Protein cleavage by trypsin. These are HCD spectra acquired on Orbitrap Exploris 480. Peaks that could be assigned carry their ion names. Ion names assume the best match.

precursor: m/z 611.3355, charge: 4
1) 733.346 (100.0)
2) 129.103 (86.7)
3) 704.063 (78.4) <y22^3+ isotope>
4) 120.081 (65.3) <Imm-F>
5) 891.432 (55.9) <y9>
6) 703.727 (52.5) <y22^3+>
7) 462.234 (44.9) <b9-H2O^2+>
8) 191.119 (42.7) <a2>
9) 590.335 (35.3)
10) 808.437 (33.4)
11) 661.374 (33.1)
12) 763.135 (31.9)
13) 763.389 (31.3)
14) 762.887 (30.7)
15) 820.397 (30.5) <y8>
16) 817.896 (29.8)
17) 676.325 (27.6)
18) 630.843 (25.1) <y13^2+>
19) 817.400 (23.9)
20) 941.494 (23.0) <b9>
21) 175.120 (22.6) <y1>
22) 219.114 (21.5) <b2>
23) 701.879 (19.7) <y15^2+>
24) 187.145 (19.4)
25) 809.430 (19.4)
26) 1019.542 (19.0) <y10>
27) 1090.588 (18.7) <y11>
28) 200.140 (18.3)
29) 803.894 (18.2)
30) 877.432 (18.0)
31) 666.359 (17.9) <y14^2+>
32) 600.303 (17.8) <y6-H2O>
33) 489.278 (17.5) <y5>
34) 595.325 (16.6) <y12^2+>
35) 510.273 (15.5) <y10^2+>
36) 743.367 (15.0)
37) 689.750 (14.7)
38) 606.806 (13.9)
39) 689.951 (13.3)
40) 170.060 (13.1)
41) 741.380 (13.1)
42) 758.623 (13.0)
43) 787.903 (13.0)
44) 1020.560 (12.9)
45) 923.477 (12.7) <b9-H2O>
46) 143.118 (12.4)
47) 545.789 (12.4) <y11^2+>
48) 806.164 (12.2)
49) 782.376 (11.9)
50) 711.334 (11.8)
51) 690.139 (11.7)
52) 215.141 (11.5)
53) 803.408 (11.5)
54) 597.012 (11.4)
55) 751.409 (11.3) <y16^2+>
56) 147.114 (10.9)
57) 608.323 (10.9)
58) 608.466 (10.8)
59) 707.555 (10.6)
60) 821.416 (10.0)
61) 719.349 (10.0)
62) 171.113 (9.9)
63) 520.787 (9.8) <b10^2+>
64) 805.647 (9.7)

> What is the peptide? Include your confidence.
AFDPRVGPTVAAAVAKAAMESGVAR
Probability correct: 0.99

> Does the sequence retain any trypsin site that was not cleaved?
Missed cleavage count: 2; located after R5 and K16.

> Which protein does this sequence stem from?
Malate dehydrogenase (Oxaloacetate-decarboxylating) (DEACI_2825, A0A8S0XCG2), residues 366 to 390.

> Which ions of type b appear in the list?
b2, b9 and b10.

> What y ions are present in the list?
y1, y5, y8, y9, y10, y11, y12, y13, y14, y15, y16 and y22.